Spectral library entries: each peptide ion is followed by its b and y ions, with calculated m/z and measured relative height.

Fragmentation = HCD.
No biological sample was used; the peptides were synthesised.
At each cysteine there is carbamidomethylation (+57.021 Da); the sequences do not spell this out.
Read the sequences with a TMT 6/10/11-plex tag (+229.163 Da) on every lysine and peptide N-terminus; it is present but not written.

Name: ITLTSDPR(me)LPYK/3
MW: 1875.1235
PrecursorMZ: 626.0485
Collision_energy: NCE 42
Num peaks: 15
318.700 5 y(3)²⁺
343.254 26 b(1)
375.242 1 y(4)²⁺
376.276 15 y(1)
444.302 21 b(2)
460.300 1 y(5)²⁺
508.826 100 y(6)²⁺
539.339 8 y(2)
557.386 9 b(3)
636.392 36 y(3)
658.434 6 b(4)
660.380 3 y(9)²⁺
745.466 4 b(5)
749.476 10 y(4)
860.493 39 b(6)

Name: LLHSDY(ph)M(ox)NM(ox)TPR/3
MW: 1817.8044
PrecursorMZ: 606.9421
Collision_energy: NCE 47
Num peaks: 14
175.119 24 y(1)
272.172 43 y(2)
297.202 19 b(3)²⁺
340.718 11 b(4)²⁺
343.254 84 b(1)
373.219 8 y(3)
398.232 33 b(5)²⁺
456.338 100 b(2)
519.747 11 b(6)²⁺
520.255 11 y(4)
593.397 10 b(3)
634.298 2 y(5)
680.429 2 b(4)
795.456 4 b(5)

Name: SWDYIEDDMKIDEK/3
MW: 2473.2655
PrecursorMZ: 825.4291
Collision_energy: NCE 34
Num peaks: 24
317.202 22 b(1)
376.276 39 y(1)
503.282 7 b(2)
505.318 49 y(2)
545.847 9 y(5)²⁺
611.367 100 y(6)²⁺
618.308 57 b(3)
620.345 16 y(3)
668.881 49 y(7)²⁺
726.394 12 y(8)²⁺
733.429 13 y(4)
781.372 17 b(4)
790.916 8 y(9)²⁺
847.458 8 y(10)²⁺
871.429 18 b(10)²⁺
894.456 6 b(5)
927.971 4 b(11)²⁺
928.989 39 y(11)²⁺
985.484 28 b(12)²⁺
986.503 17 y(12)²⁺
1050.006 4 b(13)²⁺
1079.543 9 y(13)²⁺
1138.525 12 b(7)
1253.552 15 b(8)

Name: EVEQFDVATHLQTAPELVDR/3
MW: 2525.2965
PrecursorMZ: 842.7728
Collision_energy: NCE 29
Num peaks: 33
175.119 52 y(1)
290.146 4 y(2)
359.213 17 b(1)
389.214 4 y(3)
458.281 19 b(2)
502.298 20 y(4)
587.324 22 b(3)
631.341 7 y(5)
639.844 20 y(11)²⁺
690.367 8 y(12)²⁺
693.349 28 b(10)²⁺
715.382 39 b(4)
725.886 5 y(13)²⁺
728.394 55 y(6)
749.891 22 b(11)²⁺
775.420 13 y(14)²⁺
799.431 34 y(7)
813.920 28 b(12)²⁺
862.451 13 b(5)
864.444 9 b(13)²⁺
899.962 4 b(14)²⁺
900.479 79 y(8)
977.478 96 b(6)
1013.010 5 b(16)²⁺
1028.537 100 y(9)
1076.546 32 b(7)
1141.621 74 y(10)
1147.583 41 b(8)
1176.600 6 b(19)²⁺
1248.631 55 b(9)
1278.680 20 y(11)
1379.728 12 y(12)
1450.765 8 y(13)

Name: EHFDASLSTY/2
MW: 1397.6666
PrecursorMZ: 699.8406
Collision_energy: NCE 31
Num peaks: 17
182.081 18 y(1)
283.129 28 y(2)
359.213 5 b(1)
370.161 5 y(3)
415.206 63 b(5)²⁺
458.722 100 b(6)²⁺
483.245 2 y(4)
496.272 23 b(2)
515.264 11 b(7)²⁺
558.780 17 b(8)²⁺
609.304 3 b(9)²⁺
643.340 14 b(3)
758.367 38 b(4)
829.404 29 b(5)
916.436 51 b(6)
1029.520 25 b(7)
1116.552 12 b(8)

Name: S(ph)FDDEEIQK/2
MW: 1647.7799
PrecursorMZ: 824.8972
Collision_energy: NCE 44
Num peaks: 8
376.276 100 y(1)
397.169 15 b(1)
504.334 61 y(2)
617.418 32 y(3)
659.264 8 b(3)
746.461 13 y(4)
774.291 6 b(4)
875.504 10 y(5)

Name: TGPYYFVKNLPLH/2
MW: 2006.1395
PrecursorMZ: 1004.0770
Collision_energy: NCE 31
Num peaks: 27
156.077 54 y(1)
269.161 6 y(2)
331.218 30 b(1)
366.214 65 y(3)
388.239 20 b(2)
479.298 10 y(4)
593.341 5 y(5)
648.355 9 b(4)
707.910 13 b(8)²⁺
764.932 60 b(9)²⁺
810.461 2 y(11)²⁺
811.419 14 b(5)
821.474 100 b(10)²⁺
838.972 4 y(12)²⁺
870.000 11 b(11)²⁺
926.542 62 b(12)²⁺
950.598 13 y(6)
958.487 13 b(6)
1049.667 6 y(7)
1057.556 11 b(7)
1196.735 6 y(8)
1359.799 3 y(9)
1414.813 6 b(8)
1528.856 9 b(9)
1619.915 2 y(11)
1641.940 9 b(10)
1676.936 3 y(12)

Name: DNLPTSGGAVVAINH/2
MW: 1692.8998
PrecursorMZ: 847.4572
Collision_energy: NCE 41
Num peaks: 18
156.077 100 y(1)
270.120 41 y(2)
345.197 38 b(1)
383.204 5 y(3)
454.241 5 y(4)
459.240 77 b(2)
513.272 2 y(11)²⁺
553.309 1 y(5)
572.324 95 b(3)
669.377 6 b(4)
770.425 13 b(5)
857.457 6 b(6)
914.478 5 b(7)
971.500 23 b(8)
1042.537 41 b(9)
1141.605 14 b(10)
1240.673 4 b(11)
1311.711 2 b(12)

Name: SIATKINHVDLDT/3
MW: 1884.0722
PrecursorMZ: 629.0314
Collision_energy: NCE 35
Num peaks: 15
120.066 2 y(1)
235.092 3 y(2)
317.202 2 b(1)
430.286 2 b(2)
480.318 20 b(5)²⁺
501.323 2 b(3)
536.860 20 b(6)²⁺
593.882 100 b(7)²⁺
602.371 1 b(4)
662.411 35 b(8)²⁺
699.331 1 y(6)
711.945 3 b(9)²⁺
769.459 10 b(10)²⁺
883.514 1 b(12)²⁺
1186.756 1 b(7)

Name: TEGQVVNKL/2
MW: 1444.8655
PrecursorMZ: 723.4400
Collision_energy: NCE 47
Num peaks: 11
331.218 35 b(1)
460.260 38 b(2)
489.360 18 y(2)
517.282 32 b(3)
603.403 24 y(3)
645.341 100 b(4)
702.471 14 y(4)
744.409 35 b(5)
801.540 5 y(5)
843.477 9 b(6)
957.520 8 b(7)

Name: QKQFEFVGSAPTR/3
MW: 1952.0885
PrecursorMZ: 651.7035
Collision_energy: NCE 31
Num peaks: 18
175.119 50 y(1)
358.247 20 b(2)²⁺
373.219 10 y(3)
422.276 40 b(3)²⁺
495.810 30 b(4)²⁺
560.332 100 b(5)²⁺
588.310 60 y(6)
633.866 70 b(6)²⁺
683.400 60 b(7)²⁺
687.378 30 y(7)
711.911 20 b(8)²⁺
755.427 40 b(9)²⁺
790.945 50 b(10)²⁺
798.441 30 y(12)²⁺
834.447 40 y(8)
889.996 30 b(12)²⁺
963.489 20 y(9)
1110.558 10 y(10)